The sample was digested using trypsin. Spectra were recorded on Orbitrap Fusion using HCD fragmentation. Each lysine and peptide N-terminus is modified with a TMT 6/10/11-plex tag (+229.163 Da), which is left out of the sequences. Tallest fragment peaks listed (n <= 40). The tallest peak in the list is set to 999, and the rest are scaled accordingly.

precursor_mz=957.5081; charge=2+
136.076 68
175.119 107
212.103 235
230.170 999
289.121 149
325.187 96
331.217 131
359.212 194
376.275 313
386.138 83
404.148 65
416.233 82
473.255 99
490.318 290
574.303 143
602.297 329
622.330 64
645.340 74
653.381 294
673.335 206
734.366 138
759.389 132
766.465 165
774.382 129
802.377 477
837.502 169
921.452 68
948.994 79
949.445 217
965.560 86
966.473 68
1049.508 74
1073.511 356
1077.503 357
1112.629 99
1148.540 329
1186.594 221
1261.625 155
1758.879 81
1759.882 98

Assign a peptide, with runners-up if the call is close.
EGGEAEFQALYNK
Match probability: 99%
Other candidates: -

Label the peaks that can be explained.
Y immonium = 136.076, intact tag = 230.170, a1 = 331.217, b1 = 359.212, y1 = 376.275, b2 = 416.233, b3 = 473.255, y2 = 490.318, a4 = 574.303, b4 = 602.297, a5 = 645.340, y3 = 653.381, b5 = 673.335, y4 = 766.465, a6 = 774.382, b6 = 802.377, y5 = 837.502, a7 = 921.452, precursor-NH3++ = 948.994, b7 = 949.445, y6 = 965.560, a8 = 1049.508, b8 = 1077.503, y7 = 1112.629, b9 = 1148.540, b10 = 1261.625

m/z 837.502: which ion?
Identity of m/z 837.502: y5 - the last 5 residues (ALYNK), charge 1+.

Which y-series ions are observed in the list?
y1, y2, y3, y4, y5, y6 and y7.